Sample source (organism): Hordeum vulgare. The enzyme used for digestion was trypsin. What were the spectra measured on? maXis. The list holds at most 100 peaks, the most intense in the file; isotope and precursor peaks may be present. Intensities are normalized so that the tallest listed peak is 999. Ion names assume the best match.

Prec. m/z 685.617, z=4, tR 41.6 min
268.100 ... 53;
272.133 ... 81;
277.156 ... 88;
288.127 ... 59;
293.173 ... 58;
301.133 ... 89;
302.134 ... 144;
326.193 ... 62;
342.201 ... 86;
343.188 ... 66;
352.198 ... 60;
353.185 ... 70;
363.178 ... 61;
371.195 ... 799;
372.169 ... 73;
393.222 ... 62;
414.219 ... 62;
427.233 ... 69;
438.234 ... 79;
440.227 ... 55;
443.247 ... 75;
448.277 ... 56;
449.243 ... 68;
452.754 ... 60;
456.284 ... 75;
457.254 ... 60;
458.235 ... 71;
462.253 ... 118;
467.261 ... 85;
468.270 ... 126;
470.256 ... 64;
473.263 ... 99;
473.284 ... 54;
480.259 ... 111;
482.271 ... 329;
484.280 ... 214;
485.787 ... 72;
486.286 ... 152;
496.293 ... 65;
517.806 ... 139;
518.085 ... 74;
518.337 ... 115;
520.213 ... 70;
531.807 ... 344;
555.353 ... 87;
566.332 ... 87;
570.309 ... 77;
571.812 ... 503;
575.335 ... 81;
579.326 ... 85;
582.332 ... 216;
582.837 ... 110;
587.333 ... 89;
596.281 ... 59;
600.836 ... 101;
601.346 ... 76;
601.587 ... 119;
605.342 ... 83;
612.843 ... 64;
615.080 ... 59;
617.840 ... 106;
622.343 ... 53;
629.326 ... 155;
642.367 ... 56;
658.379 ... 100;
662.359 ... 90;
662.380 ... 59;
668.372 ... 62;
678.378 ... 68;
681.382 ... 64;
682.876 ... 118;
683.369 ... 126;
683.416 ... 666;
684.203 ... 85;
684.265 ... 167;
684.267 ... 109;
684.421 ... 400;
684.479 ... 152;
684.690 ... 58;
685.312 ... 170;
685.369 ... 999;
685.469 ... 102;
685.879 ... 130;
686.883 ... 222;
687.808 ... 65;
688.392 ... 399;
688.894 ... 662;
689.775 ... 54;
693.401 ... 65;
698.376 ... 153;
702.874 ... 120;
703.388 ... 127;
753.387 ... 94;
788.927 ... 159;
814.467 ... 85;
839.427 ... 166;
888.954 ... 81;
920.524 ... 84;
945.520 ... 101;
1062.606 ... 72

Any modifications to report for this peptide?
Yes. Reportable: deamidation on N14.

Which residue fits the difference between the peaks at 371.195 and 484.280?
Between the peaks lies a gap of 113.085, matching leucine or isoleucine (L/I), for which the residue mass is 113.084.

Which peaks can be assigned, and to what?
* 353.185 = b3-H2O
* 371.195 = b3
* 456.284 = a4
* 473.263 = y4-NH3
* 480.259 = internal VDKH
* 482.271 = b8++
* 484.280 = b4
* 485.787 = y9++
* 531.807 = b9++
* 570.309 = y5-NH3
* 571.812 = y11++
* 582.332 = b10++
* 582.837 = b10++ 13C
* 587.333 = y5
* 617.840 = b11++
* 629.326 = y12++
* 658.379 = y6
* 668.372 = b12++
* 698.376 = b6
* 753.387 = y14++
* 814.467 = y8
* 839.427 = y16++
* 888.954 = y17++
* 945.520 = b8-H2O
* 1062.606 = b9

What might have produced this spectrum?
{"LEQIVDKHVTATFN[Deamidated]GDRGVAPALMR": "99%"}

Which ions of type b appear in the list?
b3, b4, b6, b8, b9, b10, b11 and b12.

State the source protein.
Peroxidase (LOC123409353, A0A8I6Y830), residues 42 to 66.

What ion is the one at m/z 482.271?
That peak, m/z 482.271, is b8++: the first 8 residues (LEQIVDKH), charge 2+.